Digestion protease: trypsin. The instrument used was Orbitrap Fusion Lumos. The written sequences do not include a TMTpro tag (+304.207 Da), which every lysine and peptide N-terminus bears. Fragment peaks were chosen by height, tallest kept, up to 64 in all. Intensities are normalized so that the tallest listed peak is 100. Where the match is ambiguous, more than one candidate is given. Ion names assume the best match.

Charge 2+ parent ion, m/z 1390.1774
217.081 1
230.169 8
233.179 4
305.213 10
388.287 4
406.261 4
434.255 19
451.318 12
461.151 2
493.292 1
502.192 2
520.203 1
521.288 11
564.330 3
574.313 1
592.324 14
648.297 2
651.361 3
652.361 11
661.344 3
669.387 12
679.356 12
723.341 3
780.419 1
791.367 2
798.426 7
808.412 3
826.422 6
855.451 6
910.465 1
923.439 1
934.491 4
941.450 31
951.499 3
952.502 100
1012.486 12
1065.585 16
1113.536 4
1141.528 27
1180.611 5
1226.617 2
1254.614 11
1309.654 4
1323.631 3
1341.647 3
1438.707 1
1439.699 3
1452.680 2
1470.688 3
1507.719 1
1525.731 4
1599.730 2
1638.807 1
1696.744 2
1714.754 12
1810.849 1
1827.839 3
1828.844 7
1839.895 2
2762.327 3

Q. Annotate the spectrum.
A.
451.32: y_1
669.39: y_2
798.43: y_3
855.45: y_4
952.50: y_5
1065.59: y_6
1180.61: y_7
1309.65: y_8
1438.71: y_9
1525.73: y_10
1638.81: y_11
434.26: b_1
521.29: b_2
592.32: b_3
679.36: b_4
826.42: b_5
941.45: b_6
1012.49: b_7
1141.53: b_8
1254.61: b_9
1341.65: b_10
1470.69: b_11
1599.73: b_12
1714.75: b_13
1827.84: b_14
652.36: y_2-NH3
780.42: y_3-H2O
934.49: y_5-H2O
1507.72: y_10-H2O
574.31: b_3-H2O
661.34: b_4-H2O
808.41: b_5-H2O
923.44: b_6-H2O
1323.63: b_10-H2O
1452.68: b_11-H2O
1696.74: b_13-H2O
406.26: a_1
493.29: a_2
564.33: a_3
651.36: a_4
1113.54: a_8
1226.62: a_9
217.08: internal-SE
461.15: internal-SEED
502.19: internal-PGEW[Dioxidation]
305.21: intact tag
1828.84: b_14 13C

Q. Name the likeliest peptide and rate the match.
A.
  ESASFDAEISEEDIPGEW[Dioxidation]K 90%

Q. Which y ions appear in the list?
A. y1, y2, y3, y4, y5, y6, y7, y8, y9, y10 and y11.

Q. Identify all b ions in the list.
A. b1, b2, b3, b4, b5, b6, b7, b8, b9, b10, b11, b12, b13 and b14.

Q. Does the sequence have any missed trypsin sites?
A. Missed cleavages: none.